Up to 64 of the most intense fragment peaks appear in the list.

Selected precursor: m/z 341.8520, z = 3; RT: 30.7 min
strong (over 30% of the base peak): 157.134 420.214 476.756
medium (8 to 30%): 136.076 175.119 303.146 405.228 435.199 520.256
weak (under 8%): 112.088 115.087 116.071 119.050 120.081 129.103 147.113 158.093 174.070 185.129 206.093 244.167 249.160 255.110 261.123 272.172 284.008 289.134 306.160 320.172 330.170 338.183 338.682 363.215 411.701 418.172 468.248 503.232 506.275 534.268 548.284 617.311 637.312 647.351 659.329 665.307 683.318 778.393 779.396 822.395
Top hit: ALYRDVMR (99%)
Mods: none
Molecular formula: C44H74N14O12S
Calculated monoisotopic mass: 1022.5331 Da
Precursor error: +1.0 ppm
Matched intensity: 80%
Bonds covered: 7 of 7
Precursor neutral mass: 1022.534 Da
Ions assigned:
420.214 y6^2+
476.756 y7^2+
157.134 a2
175.119 y1
136.076 immonium Y
520.256 y4
405.228 y3
435.199 internal YRD
411.701 y6-NH3^2+
158.093 y1-NH3
534.268 internal YRDV
306.160 y2
659.329 y5-NH3
338.682 y5^2+
548.284 internal LYRD
112.088 immonium R-NH3
185.129 b2
289.134 y2-NH3
822.395 y6-NH3
330.170 y5-NH3^2+
320.172 internal YR
503.232 y4-NH3

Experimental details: The sample was prepared from Homo sapiens. Cleavage enzyme: trypsin. Precursors were fragmented using HCD.